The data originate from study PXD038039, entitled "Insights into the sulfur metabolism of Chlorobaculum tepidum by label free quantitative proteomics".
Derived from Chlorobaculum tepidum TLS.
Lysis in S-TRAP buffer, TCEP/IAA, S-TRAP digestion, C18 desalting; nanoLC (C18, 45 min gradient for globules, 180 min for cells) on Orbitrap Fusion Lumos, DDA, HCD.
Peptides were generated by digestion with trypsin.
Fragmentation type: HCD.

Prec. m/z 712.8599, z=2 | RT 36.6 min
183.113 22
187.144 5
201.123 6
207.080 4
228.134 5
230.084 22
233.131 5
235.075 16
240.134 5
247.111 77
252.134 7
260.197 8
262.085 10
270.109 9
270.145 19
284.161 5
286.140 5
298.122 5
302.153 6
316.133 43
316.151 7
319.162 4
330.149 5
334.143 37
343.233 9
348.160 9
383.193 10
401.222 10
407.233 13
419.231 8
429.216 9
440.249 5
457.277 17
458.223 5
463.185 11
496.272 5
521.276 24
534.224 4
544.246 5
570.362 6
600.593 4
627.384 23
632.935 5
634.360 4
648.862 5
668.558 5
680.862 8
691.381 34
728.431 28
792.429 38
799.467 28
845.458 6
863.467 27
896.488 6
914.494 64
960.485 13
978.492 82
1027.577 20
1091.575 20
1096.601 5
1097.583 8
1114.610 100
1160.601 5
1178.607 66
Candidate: VM[Oxidation]SIDATGLNM[Oxidation]LK
Posterior probability: 99%
Mods: oxidation on M2 and oxidation on M11
Precursor error: +0.1 ppm
Explained intensity: 85%
Backbone bonds with an ion: 10 of 12
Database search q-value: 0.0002
From protein: Sulfate transporter family protein (CT0714, Q8KEH5)
Location: 519-531
Protein's organism: Chlorobaculum tepidum
Neutral mass: 1423.705 Da
Order not shown by the fragments: V1-M2, L12-K13
What each peak is:
183.113  b2-CH4SO
201.123  int. SI
207.080  int. M[Oxidation]S-CO
228.134  int. LN
235.075  int. M[Oxidation]S
247.111  b2
260.197  y2
262.085  int. NM[Oxidation]
270.145  b3-CH4SO
316.133  b3-H2O
316.151  int. SID
330.149  int. M[Oxidation]SI-H2O
334.143  b3
343.233  y3-CH4SO
348.160  int. M[Oxidation]SI
407.233  y3
429.216  b4-H2O
457.277  y4-CH4SO
463.185  int. M[Oxidation]SID
521.276  y4
544.246  b5-H2O
570.362  y5-CH4SO
627.384  y6-CH4SO
634.360  y5
680.862  precursor-CH4SO^2
691.381  y6
728.431  y7-CH4SO
792.429  y7
799.467  y8-CH4SO
845.458  y8-H2O
863.467  y8
914.494  y9-CH4SO
960.485  y9-H2O
978.492  y9
1027.577  y10-CH4SO
1091.575  y10
1114.610  y11-CH4SO
1160.601  y11-H2O
1178.607  y11